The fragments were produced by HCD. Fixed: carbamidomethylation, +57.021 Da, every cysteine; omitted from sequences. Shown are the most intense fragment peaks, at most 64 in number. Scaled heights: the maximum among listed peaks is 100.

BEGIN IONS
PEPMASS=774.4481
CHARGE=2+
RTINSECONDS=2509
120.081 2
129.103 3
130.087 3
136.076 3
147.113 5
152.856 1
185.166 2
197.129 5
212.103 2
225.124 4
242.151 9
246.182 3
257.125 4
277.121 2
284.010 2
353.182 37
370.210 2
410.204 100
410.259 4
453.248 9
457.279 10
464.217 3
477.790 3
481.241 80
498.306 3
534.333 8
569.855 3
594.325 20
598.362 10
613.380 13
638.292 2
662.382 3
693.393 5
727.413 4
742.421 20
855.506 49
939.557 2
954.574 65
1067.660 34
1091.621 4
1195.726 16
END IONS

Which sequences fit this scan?
  [Gln->pyro-Glu]-QLQGAIVIERPNVK: 99%

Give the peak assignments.
129.103: y1-H2O
130.087: y1-NH3
147.113: y1
197.129: a2
212.103: internal-PN
225.124: b2
242.151: internal-LQ
246.182: y2
257.125: internal-QGA
353.182: b3
370.210: internal-LQGA
410.204: b4
453.248: a5
457.279: y4
464.217: b5-NH3
477.790: y8²⁺
481.241: b5
498.306: internal-VIER
534.333: y9²⁺
569.855: y10²⁺
594.325: b6
598.362: y11²⁺
613.380: y5
693.393: b7
742.421: y6
855.506: y7
954.574: y8
1067.660: y9
1091.621: b10
1195.726: y11

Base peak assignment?
m/z 410.204 corresponds to b4, i.e. the first 4 residues (QLQG), charge 1+.

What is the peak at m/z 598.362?
m/z 598.362 is assigned as y11²⁺, that is, the last 11 residues (GAIVIERPNVK), charge 2+.

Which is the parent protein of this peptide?
Vacuolar protein sorting-associated protein 4B (VPS4B, O75351), residues 119 to 132.